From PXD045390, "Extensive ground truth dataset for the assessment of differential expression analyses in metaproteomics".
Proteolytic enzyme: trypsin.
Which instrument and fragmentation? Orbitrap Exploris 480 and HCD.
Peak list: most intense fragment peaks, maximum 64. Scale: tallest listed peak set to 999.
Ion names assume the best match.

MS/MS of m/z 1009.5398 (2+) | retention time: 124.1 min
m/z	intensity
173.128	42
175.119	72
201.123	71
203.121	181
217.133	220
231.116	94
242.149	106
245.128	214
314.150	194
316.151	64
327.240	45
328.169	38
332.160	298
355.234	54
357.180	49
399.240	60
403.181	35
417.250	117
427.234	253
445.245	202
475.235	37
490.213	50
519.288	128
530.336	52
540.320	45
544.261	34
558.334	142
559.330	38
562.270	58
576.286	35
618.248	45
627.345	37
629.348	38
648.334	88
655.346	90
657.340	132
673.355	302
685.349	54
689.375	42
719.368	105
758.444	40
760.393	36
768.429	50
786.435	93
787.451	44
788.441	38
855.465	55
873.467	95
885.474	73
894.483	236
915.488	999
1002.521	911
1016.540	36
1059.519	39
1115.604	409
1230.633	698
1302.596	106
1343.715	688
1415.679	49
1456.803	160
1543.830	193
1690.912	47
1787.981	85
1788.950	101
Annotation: 175.119 (y1), 519.288 (y5), 648.334 (y6), 719.368 (y7), 915.488 (y9), 1002.521 (y10), 1115.604 (y11), 1230.633 (y12), 1343.715 (y13), 1456.803 (y14), 1543.830 (y15), 1690.912 (y16), 894.483 (y17++), 231.116 (b2), 328.169 (b3), 475.235 (b4), 562.270 (b5), 788.441 (b7), 1016.540 (b9), 445.245 (y4-NH3), 885.474 (y17-H2O++), 544.261 (b5-H2O), 657.340 (b6-H2O), 203.121 (a2), 173.128 (internal SI-CO), 201.123 (internal SI), 217.133 (internal PF-CO), 245.128 (internal PF), 314.150 (internal PFS-H2O), 316.151 (internal DLS), 332.160 (internal PFS), 673.355 (internal PFSILD)
Candidates:
  MVPFSILDLSPVAEGSSIR	highly likely
  MVPFSILDLSPVAEGSTVR	less likely
The evidence is split between these peptides.
Chemical formula: C90H148N22O28S | Theoretical neutral mass: 2017.0554 Da | Mass error: +4.8 ppm | Matched intensity: 76% | Observed mass: 2017.065 Da | Stretches of unproven order: M1-V2, P11-V12, G15-I18